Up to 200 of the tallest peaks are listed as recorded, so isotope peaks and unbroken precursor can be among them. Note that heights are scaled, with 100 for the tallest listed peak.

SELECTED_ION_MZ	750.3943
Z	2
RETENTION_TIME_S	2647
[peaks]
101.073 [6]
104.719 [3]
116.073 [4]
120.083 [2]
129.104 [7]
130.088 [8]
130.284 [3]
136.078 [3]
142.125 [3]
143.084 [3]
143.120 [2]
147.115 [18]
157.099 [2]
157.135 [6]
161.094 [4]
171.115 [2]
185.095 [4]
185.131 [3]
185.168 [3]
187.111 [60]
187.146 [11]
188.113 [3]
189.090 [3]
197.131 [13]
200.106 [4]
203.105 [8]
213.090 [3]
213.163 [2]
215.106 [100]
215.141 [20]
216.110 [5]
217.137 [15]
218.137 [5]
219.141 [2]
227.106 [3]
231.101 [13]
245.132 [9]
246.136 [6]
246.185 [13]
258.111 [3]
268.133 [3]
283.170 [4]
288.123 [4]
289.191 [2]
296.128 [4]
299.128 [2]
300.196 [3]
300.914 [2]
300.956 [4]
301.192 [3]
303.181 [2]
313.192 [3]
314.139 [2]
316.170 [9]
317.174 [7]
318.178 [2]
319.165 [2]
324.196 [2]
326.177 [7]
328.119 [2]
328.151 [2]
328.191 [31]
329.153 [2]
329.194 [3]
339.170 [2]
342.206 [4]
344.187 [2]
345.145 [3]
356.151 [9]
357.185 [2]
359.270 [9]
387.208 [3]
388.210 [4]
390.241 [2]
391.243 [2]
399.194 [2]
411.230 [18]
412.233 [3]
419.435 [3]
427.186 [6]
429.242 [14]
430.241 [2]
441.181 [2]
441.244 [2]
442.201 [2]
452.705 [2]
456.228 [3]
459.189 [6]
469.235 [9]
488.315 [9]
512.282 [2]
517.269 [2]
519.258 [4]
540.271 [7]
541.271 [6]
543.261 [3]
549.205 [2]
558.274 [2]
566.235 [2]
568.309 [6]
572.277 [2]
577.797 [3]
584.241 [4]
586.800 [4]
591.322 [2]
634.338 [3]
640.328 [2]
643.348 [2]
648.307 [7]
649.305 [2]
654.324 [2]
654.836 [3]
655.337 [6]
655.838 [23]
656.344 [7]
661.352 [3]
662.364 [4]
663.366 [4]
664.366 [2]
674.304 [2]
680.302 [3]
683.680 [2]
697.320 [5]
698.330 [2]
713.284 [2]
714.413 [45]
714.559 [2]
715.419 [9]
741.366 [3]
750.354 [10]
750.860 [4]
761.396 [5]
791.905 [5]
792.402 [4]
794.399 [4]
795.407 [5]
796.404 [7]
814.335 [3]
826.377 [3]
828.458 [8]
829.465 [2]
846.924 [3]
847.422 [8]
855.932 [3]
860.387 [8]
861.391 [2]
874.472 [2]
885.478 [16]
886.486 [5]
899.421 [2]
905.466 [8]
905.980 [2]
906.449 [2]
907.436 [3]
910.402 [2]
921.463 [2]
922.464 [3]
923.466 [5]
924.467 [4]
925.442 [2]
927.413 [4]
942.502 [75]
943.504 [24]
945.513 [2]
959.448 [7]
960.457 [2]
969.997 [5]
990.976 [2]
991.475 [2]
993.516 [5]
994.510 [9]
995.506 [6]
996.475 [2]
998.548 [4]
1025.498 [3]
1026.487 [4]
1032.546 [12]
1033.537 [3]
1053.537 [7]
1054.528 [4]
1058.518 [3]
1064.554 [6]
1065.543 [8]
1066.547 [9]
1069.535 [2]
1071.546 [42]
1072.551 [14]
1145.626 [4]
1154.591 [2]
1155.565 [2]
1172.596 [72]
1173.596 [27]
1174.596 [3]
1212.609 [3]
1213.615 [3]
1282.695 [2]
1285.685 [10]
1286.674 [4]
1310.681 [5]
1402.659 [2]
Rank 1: DVITEGGNPEEIVK
Confidence: confident, 99%
Other contenders: none close
Chemical formula: C64H106N16O25
Intensity explained: 60%
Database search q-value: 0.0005
Precursor neutral mass: 1498.774 Da
Ions assigned:
215.106	b2
942.502	y9
1172.596	y11
187.111	a2
714.413	y6
1071.546	y10
328.191	b3
1173.596	y11 iso1
943.504	y9 iso1
215.141	internal-IT
147.115	y1
411.230	b4-H2O
885.478	y8
429.242	b4
1072.551	y10 iso1
246.185	y2
231.101	internal-TE
197.131	internal-IT-H2O
187.146	internal-IT-CO
1285.685	y12
356.151	internal-PEE
359.270	y3
488.315	y4
469.235	internal-PEEI
715.419	y6 iso1
203.105	internal-TE-CO
828.458	y7
130.088	y1-NH3
540.271	b5-H2O
1053.537	y10-H2O
326.177	internal-ITE-H2O
129.104	y1-H2O
568.309	internal-PEEIV
216.110	b2 iso1
886.486	y8 iso1
586.800	y11 2+
288.123	internal-TEG
1054.528	y10-NH3
342.206	internal-EIV
227.106	internal-PE
329.194	b3 iso1
188.113	a2 iso1
300.196	a3
634.338	y12-H2O 2+
213.090	internal-TE-H2O
1174.596	y11 iso2
412.233	b4-H2O iso1
185.168	internal-VI-CO
345.145	internal-TEGG
577.797	y11-H2O 2+
213.163	internal-VI
344.187	internal-ITE
829.465	y7 iso1
1154.591	y11-H2O
1155.565	y11-NH3
654.324	b7-H2O
324.196	internal-EIV-H2O
643.348	y12 2+
Further peaks fit a co-eluting peptide: LAQEVQGNEHISALIESEQR, 3+, precursor 751.06. Ions: b2 185.131, y2 303.181, b3 313.192, y4 519.258, y5 648.307, y7 874.472, y8 945.513, y9 1032.546, y10 1145.626, y11 1282.695

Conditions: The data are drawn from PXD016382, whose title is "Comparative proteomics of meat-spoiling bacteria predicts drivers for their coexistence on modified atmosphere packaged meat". Experimental condition: material: bacterial cells; medium: meat simulation medium; time: exponential growth phase. Protease for the digest: trypsin. Recorded with HCD fragmentation (instrument: Q Exactive HF-X).